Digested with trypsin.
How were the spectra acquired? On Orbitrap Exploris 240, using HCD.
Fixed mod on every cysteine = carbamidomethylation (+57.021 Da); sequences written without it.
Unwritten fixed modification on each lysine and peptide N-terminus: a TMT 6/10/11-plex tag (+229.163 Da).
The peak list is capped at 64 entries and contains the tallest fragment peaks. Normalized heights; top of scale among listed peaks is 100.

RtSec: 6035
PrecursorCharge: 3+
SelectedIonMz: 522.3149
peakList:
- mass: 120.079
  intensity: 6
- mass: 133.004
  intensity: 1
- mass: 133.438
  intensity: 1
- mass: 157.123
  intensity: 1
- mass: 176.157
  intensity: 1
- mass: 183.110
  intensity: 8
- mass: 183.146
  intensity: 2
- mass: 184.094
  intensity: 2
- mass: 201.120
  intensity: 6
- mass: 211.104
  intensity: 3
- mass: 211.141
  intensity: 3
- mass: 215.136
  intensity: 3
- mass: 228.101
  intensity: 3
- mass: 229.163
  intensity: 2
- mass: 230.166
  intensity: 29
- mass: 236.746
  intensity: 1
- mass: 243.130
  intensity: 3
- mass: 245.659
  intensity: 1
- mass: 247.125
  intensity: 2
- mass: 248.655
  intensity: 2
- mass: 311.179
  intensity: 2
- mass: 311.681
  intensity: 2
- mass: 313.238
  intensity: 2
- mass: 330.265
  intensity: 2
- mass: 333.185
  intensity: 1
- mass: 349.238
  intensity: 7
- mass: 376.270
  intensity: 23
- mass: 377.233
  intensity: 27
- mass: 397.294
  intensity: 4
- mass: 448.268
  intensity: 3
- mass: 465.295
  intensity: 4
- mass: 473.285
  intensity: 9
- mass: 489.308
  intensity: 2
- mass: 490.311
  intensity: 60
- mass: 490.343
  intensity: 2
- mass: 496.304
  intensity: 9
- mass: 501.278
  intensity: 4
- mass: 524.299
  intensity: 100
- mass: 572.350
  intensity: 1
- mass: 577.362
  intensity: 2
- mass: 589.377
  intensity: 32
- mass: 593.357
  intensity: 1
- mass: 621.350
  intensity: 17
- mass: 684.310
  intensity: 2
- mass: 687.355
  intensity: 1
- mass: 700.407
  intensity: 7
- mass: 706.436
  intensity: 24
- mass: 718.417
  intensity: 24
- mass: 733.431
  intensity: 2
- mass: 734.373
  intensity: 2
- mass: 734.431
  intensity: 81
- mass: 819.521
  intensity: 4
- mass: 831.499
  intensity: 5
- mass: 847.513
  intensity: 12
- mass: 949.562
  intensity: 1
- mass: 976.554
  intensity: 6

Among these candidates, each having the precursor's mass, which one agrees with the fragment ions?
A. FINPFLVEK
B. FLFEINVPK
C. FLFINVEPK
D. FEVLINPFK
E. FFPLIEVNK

E, FFPLIEVNK.

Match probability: 99%
Annotated peaks: y1 (376.270), y2 (490.311), y2(2+) (245.659), y3 (589.377), y4 (718.417), y5 (831.499), b1 (377.233), b2 (524.299), b3 (621.350), b4 (734.431), b5 (847.513), b6 (976.554), y2-NH3 (473.285), y3-NH3 (572.350), y4-H2O (700.407), a1 (349.238), a2 (496.304), a3 (593.357), a4 (706.436), a5 (819.521), int(PL-CO) (183.146), int(PL) (211.141), int(IE-CO) (215.136), int(IE) (243.130), imm(F) (120.079), intact tag (230.166)